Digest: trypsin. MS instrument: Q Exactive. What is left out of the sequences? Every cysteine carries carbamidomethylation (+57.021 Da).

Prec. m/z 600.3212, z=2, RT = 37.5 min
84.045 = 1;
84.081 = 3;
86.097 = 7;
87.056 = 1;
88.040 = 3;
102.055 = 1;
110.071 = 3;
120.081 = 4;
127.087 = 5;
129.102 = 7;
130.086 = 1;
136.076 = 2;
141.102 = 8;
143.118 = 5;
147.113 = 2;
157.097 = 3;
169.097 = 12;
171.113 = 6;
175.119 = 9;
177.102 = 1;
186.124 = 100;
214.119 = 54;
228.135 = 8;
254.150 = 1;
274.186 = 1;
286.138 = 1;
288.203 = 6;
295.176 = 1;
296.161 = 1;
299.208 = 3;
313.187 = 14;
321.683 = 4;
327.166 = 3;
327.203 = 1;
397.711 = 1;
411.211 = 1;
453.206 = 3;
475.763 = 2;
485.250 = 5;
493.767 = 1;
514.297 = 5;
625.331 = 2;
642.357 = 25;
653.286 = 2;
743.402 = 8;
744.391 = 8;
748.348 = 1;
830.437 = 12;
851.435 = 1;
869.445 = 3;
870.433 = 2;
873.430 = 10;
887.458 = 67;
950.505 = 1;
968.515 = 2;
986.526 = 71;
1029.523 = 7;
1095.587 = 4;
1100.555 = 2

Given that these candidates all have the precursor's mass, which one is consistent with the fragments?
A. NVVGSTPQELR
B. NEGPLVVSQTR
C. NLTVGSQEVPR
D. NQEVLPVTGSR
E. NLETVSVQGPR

A.

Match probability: 99%
Ion assignments:
84.05 immonium E-18
86.10 immonium L/I
87.06 a1
102.06 immonium E
129.10 internal-VG-28
157.10 internal-VG
175.12 y1
186.12 a2
214.12 b2
286.14 internal-STP
288.20 y2
295.18 b3-18
296.16 b3-17
313.19 b3
321.68 y5(2+)
327.17 internal-TPQ
485.25 y9-17(2+)
493.77 y9(2+)
625.33 y5-17
642.36 y5
743.40 y6
830.44 y7
869.45 y8-18
870.43 y8-17
887.46 y8
968.52 y9-18
986.53 y9